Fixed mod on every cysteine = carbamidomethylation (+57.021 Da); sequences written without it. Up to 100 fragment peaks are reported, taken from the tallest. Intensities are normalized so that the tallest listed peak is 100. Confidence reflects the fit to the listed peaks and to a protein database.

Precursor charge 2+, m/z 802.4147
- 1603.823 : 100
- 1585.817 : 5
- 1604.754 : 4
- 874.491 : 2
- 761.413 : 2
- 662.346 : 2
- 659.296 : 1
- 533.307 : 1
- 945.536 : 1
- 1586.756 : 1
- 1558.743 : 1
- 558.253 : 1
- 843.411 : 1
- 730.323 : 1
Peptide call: PGTGSSATAIVESGTIR [fairly confident]
Modifications: none
Elemental formula: C66H114N20O26
Calculated mass: 1602.8213 Da
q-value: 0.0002
Protein's organism: Akkermansia muciniphila
Observed mass: 1602.815 Da
Specificity: one end was not made by the enzyme
Peaks accounted for:
533.307,y5
662.346,y6
761.413,y7
874.491,y8
945.536,y9
558.253,b7
659.296,b8
730.323,b9
843.411,b10
1603.823,precursor

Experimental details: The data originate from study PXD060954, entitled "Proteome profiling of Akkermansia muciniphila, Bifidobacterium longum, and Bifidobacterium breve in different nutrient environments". Organism of origin: Akkermansia muciniphila ATCC BAA-835. Protein cleavage by trypsin. The instrument in this experiment was timsTOF Pro.